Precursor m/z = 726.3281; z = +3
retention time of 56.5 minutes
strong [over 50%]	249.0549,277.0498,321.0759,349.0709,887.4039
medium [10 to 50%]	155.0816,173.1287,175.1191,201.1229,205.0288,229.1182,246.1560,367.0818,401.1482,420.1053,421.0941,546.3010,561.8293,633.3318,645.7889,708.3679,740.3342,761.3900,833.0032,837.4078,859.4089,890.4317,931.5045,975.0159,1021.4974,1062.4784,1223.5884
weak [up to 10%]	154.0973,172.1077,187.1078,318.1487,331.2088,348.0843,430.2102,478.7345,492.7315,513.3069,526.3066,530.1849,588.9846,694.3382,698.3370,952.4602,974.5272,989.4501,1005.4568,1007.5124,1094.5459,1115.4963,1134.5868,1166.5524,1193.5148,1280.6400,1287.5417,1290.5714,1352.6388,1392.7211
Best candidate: YDRGTFFPMGDEGASSQVGR 0.99
Modifications: none | Chemical formula: C93H137N27O32S | Monoisotopic mass: 2175.9644 Da | Mass error: -0.9 ppm | Explained intensity: 33% | Taxon: Mus musculus | Observed mass: 2175.962 Da
Peaks accounted for: y1 (175.1191), y3 (331.2088), int. PMGD (401.1482), b8^2 (492.7315), y5 (546.3010), y6 (633.3318), y13^2 (645.7889), b6 (740.3342), y8 (761.3900), a7 (859.4089), b7 (887.4039), y9 (890.4317), y10 (1005.4568), y11 (1062.4784), b9 (1115.4963), y12 (1193.5148), b11 (1287.5417), y13 (1290.5714)

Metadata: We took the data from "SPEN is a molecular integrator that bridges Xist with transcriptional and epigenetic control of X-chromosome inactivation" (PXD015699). The sample under study is from Mus musculus. Sample conditions: material: nuclear extract; extract: GFP-trap immunoprecipitate. For digestion, trypsin was used. The instrument in this experiment was Q Exactive HF-X; ions were fragmented by HCD.